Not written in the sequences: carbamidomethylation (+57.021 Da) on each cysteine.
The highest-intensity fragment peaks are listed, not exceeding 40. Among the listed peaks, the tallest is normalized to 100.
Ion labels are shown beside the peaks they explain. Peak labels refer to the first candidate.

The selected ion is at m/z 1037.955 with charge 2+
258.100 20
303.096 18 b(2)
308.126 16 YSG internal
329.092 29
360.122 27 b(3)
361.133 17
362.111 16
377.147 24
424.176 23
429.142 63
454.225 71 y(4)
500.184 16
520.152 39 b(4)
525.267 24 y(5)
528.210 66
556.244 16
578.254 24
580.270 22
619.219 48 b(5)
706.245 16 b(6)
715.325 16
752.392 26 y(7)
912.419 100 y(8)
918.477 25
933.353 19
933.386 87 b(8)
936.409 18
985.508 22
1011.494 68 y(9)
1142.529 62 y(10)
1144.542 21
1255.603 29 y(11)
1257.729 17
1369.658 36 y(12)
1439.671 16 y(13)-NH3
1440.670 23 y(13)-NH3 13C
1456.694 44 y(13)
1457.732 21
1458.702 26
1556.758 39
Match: [Acetyl]-MEGCVSNLMVCNLAYSGK
Certainty: confident
Alternative assignments: none
Elemental formula: C85H139N23O29S4; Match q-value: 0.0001; Protein: 26S proteasome non-ATPase regulatory subunit 10 (PSMD10, O75832); Position in protein: 1-18; Protein's organism: Homo sapiens; Order not shown by the fragments: M1-E2, N12-L13, Y15-K18

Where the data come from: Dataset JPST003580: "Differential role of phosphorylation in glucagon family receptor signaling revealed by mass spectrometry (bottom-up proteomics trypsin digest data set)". The sample material stems from Homo sapiens. Sample details: strain: FreeStyle 293-F; material: cells; treatment: vehicle (DMSO); time: 10 min. The proteins had been digested by trypsin.